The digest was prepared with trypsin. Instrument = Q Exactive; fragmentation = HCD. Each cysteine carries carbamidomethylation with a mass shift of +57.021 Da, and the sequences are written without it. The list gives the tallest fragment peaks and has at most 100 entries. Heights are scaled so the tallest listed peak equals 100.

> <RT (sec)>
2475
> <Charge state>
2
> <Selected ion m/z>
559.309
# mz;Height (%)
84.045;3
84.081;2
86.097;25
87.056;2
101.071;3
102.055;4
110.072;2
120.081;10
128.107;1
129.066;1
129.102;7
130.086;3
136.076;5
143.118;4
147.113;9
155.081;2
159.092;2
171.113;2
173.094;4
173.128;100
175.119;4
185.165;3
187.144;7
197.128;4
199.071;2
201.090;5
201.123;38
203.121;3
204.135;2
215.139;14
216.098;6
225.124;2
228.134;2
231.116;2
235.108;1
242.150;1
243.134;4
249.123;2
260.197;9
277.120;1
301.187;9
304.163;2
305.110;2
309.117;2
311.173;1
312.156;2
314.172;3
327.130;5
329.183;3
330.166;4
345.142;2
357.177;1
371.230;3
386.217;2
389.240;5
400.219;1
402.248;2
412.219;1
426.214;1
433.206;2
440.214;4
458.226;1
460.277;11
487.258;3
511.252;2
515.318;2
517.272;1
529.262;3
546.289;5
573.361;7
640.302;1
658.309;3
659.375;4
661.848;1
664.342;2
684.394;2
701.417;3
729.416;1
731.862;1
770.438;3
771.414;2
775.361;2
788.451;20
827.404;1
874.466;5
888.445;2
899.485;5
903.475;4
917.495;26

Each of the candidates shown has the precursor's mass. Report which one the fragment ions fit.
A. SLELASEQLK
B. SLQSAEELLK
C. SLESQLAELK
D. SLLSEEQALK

Candidate C.

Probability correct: 0.99
Marked peaks:
147.113 → y1
260.197 → y2
389.240 → y3
460.277 → y4
573.361 → y5
701.417 → y6
788.451 → y7
917.495 → y8
201.123 → b2
330.166 → b3
129.102 → y1-H2O
130.086 → y1-NH3
371.230 → y3-H2O
684.394 → y6-NH3
770.438 → y7-H2O
386.217 → y7-NH3++
899.485 → y8-H2O
312.156 → b3-H2O
173.128 → a2
215.139 → int. LE-CO
216.098 → int. SQ
225.124 → int. LE-H2O
242.150 → int. QL
243.134 → int. LE
311.173 → int. SQL-H2O
314.172 → int. LAE
327.130 → int. ESQ-H2O
329.183 → int. SQL
345.142 → int. ESQ
400.219 → int. SQLA
458.226 → int. LESQ
84.045 → E-H2O immonium
84.081 → K-NH3 immonium
86.097 → L/I immonium
101.071 → Q immonium
102.055 → E immonium